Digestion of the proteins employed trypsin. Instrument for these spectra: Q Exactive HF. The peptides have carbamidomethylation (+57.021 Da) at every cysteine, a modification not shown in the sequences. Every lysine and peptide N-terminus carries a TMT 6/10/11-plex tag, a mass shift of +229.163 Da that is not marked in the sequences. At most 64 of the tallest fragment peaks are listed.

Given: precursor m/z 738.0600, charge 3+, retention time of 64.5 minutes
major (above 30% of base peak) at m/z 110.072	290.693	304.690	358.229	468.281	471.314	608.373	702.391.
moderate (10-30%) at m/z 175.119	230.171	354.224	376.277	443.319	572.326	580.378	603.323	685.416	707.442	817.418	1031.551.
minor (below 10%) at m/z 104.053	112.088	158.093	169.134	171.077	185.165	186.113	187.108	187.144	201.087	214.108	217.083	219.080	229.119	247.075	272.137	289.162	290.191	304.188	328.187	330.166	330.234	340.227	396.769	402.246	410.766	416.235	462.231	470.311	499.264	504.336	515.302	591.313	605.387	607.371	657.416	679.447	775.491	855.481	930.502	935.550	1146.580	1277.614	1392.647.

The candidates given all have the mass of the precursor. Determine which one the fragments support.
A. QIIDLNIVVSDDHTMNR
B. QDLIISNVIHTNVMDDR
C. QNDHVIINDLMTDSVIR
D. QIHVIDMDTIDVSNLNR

D

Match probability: 0.99
Interpreted peaks:
- 104.053: Imm-M
- 110.072: Imm-H
- 112.088: Imm-R-NH3
- 158.093: y1-NH3
- 175.119: y1
- 187.108: int(VS)
- 217.083: int(DT)
- 219.080: int(DM-CO)
- 229.119: int(ID)
- 230.171: tag ion
- 247.075: int(DM)
- 272.137: y2-NH3
- 289.162: y2
- 304.690: b3++
- 328.187: int(VID)
- 330.166: int(DTI)
- 330.234: a1
- 354.224: b4++
- 358.229: b1
- 402.246: y3
- 410.766: b5++
- 443.319: a2
- 468.281: b6++
- 471.314: b2
- 499.264: y4-NH3
- 580.378: a3
- 591.313: b8++
- 603.323: y5
- 608.373: b3
- 679.447: a4
- 702.391: y6
- 707.442: b4
- 817.418: y7
- 930.502: y8
- 935.550: b6
- 1031.551: y9
- 1146.580: y10
- 1277.614: y11
- 1392.647: y12